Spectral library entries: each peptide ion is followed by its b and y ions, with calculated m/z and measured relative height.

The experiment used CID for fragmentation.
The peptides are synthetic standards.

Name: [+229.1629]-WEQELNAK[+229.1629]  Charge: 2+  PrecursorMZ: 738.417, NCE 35
376.276 | 0.82 y1
402.245 | 0.04 y5++
416.250 | 0.40 b1
447.313 | 0.38 y2
545.292 | 1.00 b2
561.356 | 0.51 y3
673.351 | 0.60 b3
674.440 | 1.00 y4
802.393 | 0.76 b4
803.482 | 0.49 y5
915.477 | 0.47 b5
931.541 | 0.82 y6
1029.520 | 0.51 b6
1060.584 | 0.76 y7
1100.557 | 0.44 b7

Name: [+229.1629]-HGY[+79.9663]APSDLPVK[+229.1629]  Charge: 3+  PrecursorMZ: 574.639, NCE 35
286.702 | 0.43 y3++
343.244 | 0.09 y4++
369.662 | 0.02 b4++
376.276 | 0.49 y1
418.189 | 0.02 b5++
461.705 | 0.04 b6++
475.344 | 0.15 y2
492.800 | 0.05 y7++
519.218 | 1.00 b7++
528.319 | 0.02 y8++
624.287 | 0.06 b9++
667.280 | 0.02 b3
673.821 | 0.11 b10++
685.481 | 0.03 y4
738.317 | 0.18 b4
800.508 | 0.03 y5
922.402 | 0.01 b6
1037.429 | 0.06 b7
1150.513 | 0.17 b8

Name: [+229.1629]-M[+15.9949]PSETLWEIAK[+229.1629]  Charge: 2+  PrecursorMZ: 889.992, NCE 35
376.276 | 0.27 y1
377.206 | 0.32 b1
447.313 | 0.30 y2
474.258 | 0.01 b2
560.397 | 0.31 y3
561.290 | 0.08 b3
653.366 | 0.02 y9++
689.440 | 0.21 y4
690.333 | 0.14 b4
701.893 | 0.09 y10++
791.381 | 0.07 b5
875.519 | 0.26 y5
904.465 | 0.09 b6
988.603 | 0.11 y6
1089.651 | 0.24 y7
1090.544 | 0.18 b7
1218.693 | 0.07 y8
1219.587 | 0.22 b8
1305.725 | 0.03 y9
1332.671 | 0.13 b9
1402.778 | 1.00 y10
1403.708 | 0.60 b10

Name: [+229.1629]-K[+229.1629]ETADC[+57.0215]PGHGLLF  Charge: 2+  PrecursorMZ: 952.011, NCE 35
582.310 | 0.04 b6++
586.335 | 0.03 y5
587.428 | 0.05 b1
594.279 | 0.02 y11++
643.356 | 0.02 y6
659.347 | 0.06 b8++
716.471 | 0.06 b2
727.877 | 0.34 b9++
740.409 | 0.12 y7
756.387 | 0.42 b10++
812.930 | 1.00 b11++
817.518 | 0.02 b3
869.472 | 0.70 b12++
888.555 | 0.06 b4
900.440 | 0.24 y8
1003.582 | 0.64 b5
1015.467 | 0.02 y9
1163.613 | 0.12 b6
1187.551 | 0.02 y11
1316.594 | 0.03 y12
1317.687 | 0.10 b8

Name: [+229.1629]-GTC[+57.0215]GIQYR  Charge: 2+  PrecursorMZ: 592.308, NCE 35
175.119 | 0.10 y1
287.192 | 0.06 b1
338.182 | 0.07 y2
388.239 | 0.12 b2
449.216 | 0.08 y7++
466.241 | 0.07 y3
548.270 | 0.17 b3
579.325 | 0.04 y4
605.291 | 0.48 b4
636.346 | 0.15 y5
718.376 | 0.68 b5
796.377 | 0.15 y6
846.434 | 1.00 b6
897.425 | 0.13 y7
1009.497 | 0.38 b7

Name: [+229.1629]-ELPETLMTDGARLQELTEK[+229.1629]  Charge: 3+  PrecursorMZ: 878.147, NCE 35
359.213 | 0.11 b1
360.229 | 0.02 y4++
376.276 | 0.12 y1
472.297 | 0.12 b2
505.318 | 0.03 y2
606.366 | 0.10 y3
623.372 | 0.02 y8++
687.401 | 1.00 y10++
698.392 | 0.06 b4
719.450 | 0.13 y4
744.915 | 0.02 y11++
772.403 | 0.04 b12++
795.438 | 0.04 y12++
799.440 | 0.06 b5
828.945 | 0.03 b13++
848.493 | 0.07 y5
860.959 | 0.10 y13++
892.974 | 0.02 b14++
912.524 | 0.05 b6
917.501 | 0.03 y14++
957.496 | 0.08 b15++
968.025 | 0.11 y15++
976.551 | 0.03 y6
1014.038 | 0.02 b16++
1032.546 | 0.03 y16++
1043.564 | 0.05 b7
1064.562 | 0.02 b17++
1081.072 | 0.43 y17++
1089.635 | 0.05 y7
1129.083 | 0.08 b18++
1137.614 | 0.16 y18++
1144.612 | 0.02 b8
1259.639 | 0.24 b9
1373.795 | 0.03 y10

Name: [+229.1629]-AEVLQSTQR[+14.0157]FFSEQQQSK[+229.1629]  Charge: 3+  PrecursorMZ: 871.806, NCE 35
301.207 | 0.18 b1
360.216 | 0.01 y4++
376.276 | 0.34 y1
424.245 | 0.03 y5++
430.250 | 0.65 b2
463.308 | 0.49 y2
488.767 | 0.03 y6++
529.318 | 0.58 b3
532.283 | 0.01 y7++
591.366 | 0.36 y3
605.817 | 0.03 y8++
628.862 | 0.29 b9++
642.402 | 0.55 b4
679.351 | 0.10 y9++
702.396 | 0.44 b10++
719.425 | 0.61 y4
764.409 | 0.18 y10++
770.461 | 0.56 b5
775.930 | 0.53 b11++
819.446 | 0.49 b12++
828.439 | 0.22 y11++
847.484 | 0.73 y5
857.493 | 0.90 b6
878.963 | 0.14 y12++
883.967 | 0.62 b13++
922.479 | 0.58 y13++
947.997 | 0.45 b14++
958.541 | 0.25 b7
976.526 | 0.25 y6
986.508 | 0.81 y14++
1012.026 | 0.55 b15++
1043.050 | 0.86 y15++
1063.558 | 0.55 y7
1076.055 | 0.58 b16++
1086.599 | 0.22 b8
1092.584 | 1.00 y16++
1119.571 | 0.38 b17++
1157.105 | 0.71 y17++
1210.627 | 0.32 y8
1256.716 | 0.06 b9
1357.695 | 0.25 y9
1403.784 | 0.03 b10
1527.812 | 0.03 y10
1550.853 | 0.06 b11
1637.885 | 0.04 b12
1766.927 | 0.06 b13
1894.986 | 0.03 b14

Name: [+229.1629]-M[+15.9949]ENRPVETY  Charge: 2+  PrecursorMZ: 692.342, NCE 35
506.248 | 0.25 b2
551.282 | 0.50 b7++
601.805 | 0.50 b8++
608.293 | 0.25 y5
878.437 | 1.00 y7

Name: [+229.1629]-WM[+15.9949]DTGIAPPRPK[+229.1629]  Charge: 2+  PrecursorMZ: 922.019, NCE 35
376.276 | 0.03 y1
416.250 | 0.08 b1
473.328 | 0.10 y2
532.843 | 0.02 y8++
563.285 | 0.03 b2
583.366 | 0.32 y9++
640.880 | 0.04 y10++
678.312 | 0.61 b3
685.858 | 0.03 b10++
714.398 | 0.01 y11++
726.482 | 0.05 y4
734.384 | 0.03 b11++
779.360 | 0.06 b4
823.535 | 0.90 y5
836.381 | 0.06 b5
894.572 | 0.33 y6
949.465 | 0.14 b6
1007.656 | 0.05 y7
1020.502 | 0.49 b7
1064.678 | 0.14 y8
1117.555 | 0.02 b8
1165.725 | 1.00 y9
1280.752 | 0.09 y10
1370.709 | 0.06 b10
1427.788 | 0.07 y11

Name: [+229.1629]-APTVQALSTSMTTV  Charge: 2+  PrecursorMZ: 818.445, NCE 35
301.207 | 0.15 b1
499.308 | 0.23 b3
538.254 | 0.08 y5
598.376 | 0.15 b4
639.302 | 0.31 y6
726.435 | 0.54 b5
797.472 | 0.31 b6
910.455 | 1.00 y9
997.588 | 0.31 b8
1038.514 | 0.15 y10
1098.636 | 0.31 b9
1185.668 | 0.23 b10
1316.708 | 0.15 b11
1335.682 | 0.15 y13

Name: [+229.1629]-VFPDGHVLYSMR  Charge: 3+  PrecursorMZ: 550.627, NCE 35
175.119 | 0.01 y1
306.159 | 0.01 y2
329.239 | 0.02 b1
393.191 | 0.06 y3
441.737 | 1.00 b6++
453.237 | 0.05 y7++
476.307 | 0.06 b2
481.747 | 0.44 y8++
491.271 | 0.54 b7++
539.261 | 0.06 y9++
556.255 | 0.18 y4
629.345 | 0.04 b9++
661.322 | 0.02 y11++
669.339 | 0.74 y5
672.861 | 0.02 b10++
688.387 | 0.61 b4
745.408 | 0.28 b5
768.407 | 0.37 y6
882.467 | 0.03 b6

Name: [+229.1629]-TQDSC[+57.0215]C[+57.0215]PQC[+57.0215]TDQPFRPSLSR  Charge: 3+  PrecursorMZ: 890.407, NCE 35
331.218 | 0.05 b1
358.214 | 0.01 y6++
431.748 | 0.02 y7++
459.276 | 0.04 b2
480.275 | 0.06 y8++
544.304 | 1.00 y9++
559.320 | 0.23 y5
574.303 | 0.42 b3
601.817 | 0.01 y10++
652.341 | 0.03 y11++
661.335 | 0.04 b4
715.421 | 0.04 y6
732.357 | 0.03 y12++
796.386 | 0.02 y13++
821.366 | 0.10 b5
844.912 | 0.03 y14++
862.489 | 0.08 y7
924.928 | 0.04 y15++
959.542 | 0.03 y8
981.397 | 0.21 b6
1004.943 | 0.03 y16++
1048.459 | 0.43 y17++
1055.951 | 0.09 b15++
1078.449 | 0.02 b7
1087.601 | 0.12 y9
1104.477 | 0.01 b16++
1105.972 | 0.07 y18++
1147.993 | 0.05 b17++
1170.002 | 0.05 y19++
1202.628 | 0.02 y10
1204.535 | 0.04 b18++
1206.508 | 0.08 b8
1248.051 | 0.12 b19++
1366.539 | 0.02 b9
1582.613 | 0.51 b11
1710.672 | 0.04 b12

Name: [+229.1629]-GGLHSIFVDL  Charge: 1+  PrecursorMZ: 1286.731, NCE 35
457.297 | 0.05 b3
594.356 | 0.12 b4
681.388 | 0.21 b5
794.472 | 0.29 b6
830.441 | 0.04 y7
941.541 | 0.47 b7
943.525 | 0.01 y8
1000.546 | 0.01 y9
1040.609 | 0.53 b8
1155.636 | 1.00 b9